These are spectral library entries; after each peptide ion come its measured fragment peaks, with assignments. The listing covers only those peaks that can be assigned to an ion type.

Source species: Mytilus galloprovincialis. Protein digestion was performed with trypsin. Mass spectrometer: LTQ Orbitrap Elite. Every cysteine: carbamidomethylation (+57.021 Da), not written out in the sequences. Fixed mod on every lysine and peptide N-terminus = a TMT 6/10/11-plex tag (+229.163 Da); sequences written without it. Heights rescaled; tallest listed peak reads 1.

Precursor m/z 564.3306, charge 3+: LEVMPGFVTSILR
104.052; 0.38 (imm M)
120.080; 0.34 (imm F)
155.081; 0.26 (int. PG)
175.118; 0.21 (y1+)
315.255; 0.11 (a1+)
343.253; 0.12 (b1+)
444.298; 0.25 (a2+)
472.295; 1.00 (b2+)
543.363; 0.15 (a3+)
571.363; 0.47 (b3+)
589.365; 0.62 (y5+)
688.430; 0.40 (y6+)
702.402; 0.67 (b4+)
835.492; 0.22 (y7+)
856.475; 0.41 (b6+)
892.523; 0.53 (y8+)
971.560; 0.16 (y9-H2O+)
989.568; 0.30 (y9+)
Confidence in the match: 99%

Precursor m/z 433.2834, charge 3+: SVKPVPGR
112.087; 0.06 (imm R-NH3)
158.092; 0.11 (y1-NH3+)
175.119; 0.42 (y1+)
230.170; 1.00 (tag ion)
289.207; 0.11 (a1+)
312.167; 0.32 (y3-NH3+)
317.202; 0.13 (b1+)
329.193; 0.23 (y3+)
416.271; 0.10 (b2+)
508.285; 0.04 (y5-NH3+)
525.313; 0.47 (y5+)
773.524; 0.10 (b3+)
882.565; 0.04 (y6+)
Confidence in the match: 99%

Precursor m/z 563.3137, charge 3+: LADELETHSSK
102.055; 0.13 (imm E)
110.071; 1.00 (imm H)
225.099; 0.06 (int. HS)
230.170; 0.43 (tag ion)
239.114; 0.08 (int. TH)
315.261; 0.07 (a1+)
343.254; 0.09 (b1+)
376.276; 0.17 (y1+)
414.292; 0.06 (b2+)
463.307; 0.26 (y2+)
529.319; 0.34 (b3+)
532.333; 0.04 (y3-H2O+)
550.340; 0.72 (y3+)
630.364; 0.13 (a4+)
658.360; 0.68 (b4+)
687.398; 0.10 (y4+)
743.448; 0.11 (a5+)
771.444; 0.32 (b5+)
788.447; 0.10 (y5+)
872.492; 0.12 (a6+)
900.485; 0.34 (b6+)
973.538; 0.08 (a7+)
983.526; 0.10 (b7-H2O+)
1001.533; 0.08 (b7+)
Confidence in the match: 99%

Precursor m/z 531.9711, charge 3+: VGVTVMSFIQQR
104.053; 0.31 (imm M)
120.081; 0.35 (imm F)
175.119; 0.45 (y1+)
230.170; 0.51 (tag ion)
301.243; 0.28 (a1+)
386.259; 0.23 (b2+)
457.333; 0.28 (a3+)
485.327; 0.51 (b3+)
544.317; 0.47 (y4+)
568.365; 0.68 (b4-H2O+)
586.377; 1.00 (b4+)
685.448; 0.53 (b5+)
778.417; 0.76 (y6+)
909.460; 0.41 (y7+)
Confidence in the match: 99%

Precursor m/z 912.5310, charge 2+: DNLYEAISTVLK
136.076; 0.10 (imm Y)
230.170; 0.81 (tag ion)
293.113; 0.05 (int. YE)
345.197; 0.35 (b1+)
364.150; 0.04 (int. YEA)
376.276; 0.51 (y1+)
431.245; 0.16 (a2+)
459.240; 0.54 (b2+)
489.360; 0.40 (y2+)
544.329; 0.53 (a3+)
572.324; 0.62 (b3+)
588.427; 0.20 (y3+)
689.476; 0.17 (y4+)
707.392; 0.18 (a4+)
735.387; 0.56 (b4+)
776.508; 0.44 (y5+)
836.433; 0.22 (a5+)
864.430; 0.99 (b5+)
889.591; 0.19 (y6+)
907.471; 0.11 (a6+)
918.434; 0.05 (b6-NH3+)
935.466; 1.00 (b6+)
960.629; 0.25 (y7+)
1020.553; 0.10 (a7+)
1048.549; 0.43 (b7+)
1089.668; 0.18 (y8+)
1117.568; 0.08 (b8-H2O+)
1135.584; 0.20 (b8+)
1218.620; 0.28 (b9-H2O+)
1236.627; 0.16 (b9+)
1252.733; 0.20 (y9+)
1317.681; 0.05 (b10-H2O+)
1365.808; 0.06 (y10+)
1824.051; 0.20 (prec+)
Confidence in the match: 99%

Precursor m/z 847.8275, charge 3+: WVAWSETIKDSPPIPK
159.092; 0.08 (imm W)
230.170; 0.77 (tag ion)
376.277; 0.14 (y1+)
388.256; 0.15 (a1+)
416.250; 0.25 (b1+)
473.330; 1.00 (y2+)
515.319; 0.22 (b2+)
586.355; 0.26 (b3+)
586.414; 0.05 (y3+)
683.462; 0.09 (y4+)
780.520; 0.37 (y5+)
859.467; 0.05 (b5+)
867.544; 0.13 (y6+)
982.571; 0.06 (y7+)
988.508; 0.13 (b6+)
1089.552; 0.10 (b7+)
1674.909; 0.06 (b10+)
Confidence in the match: 99%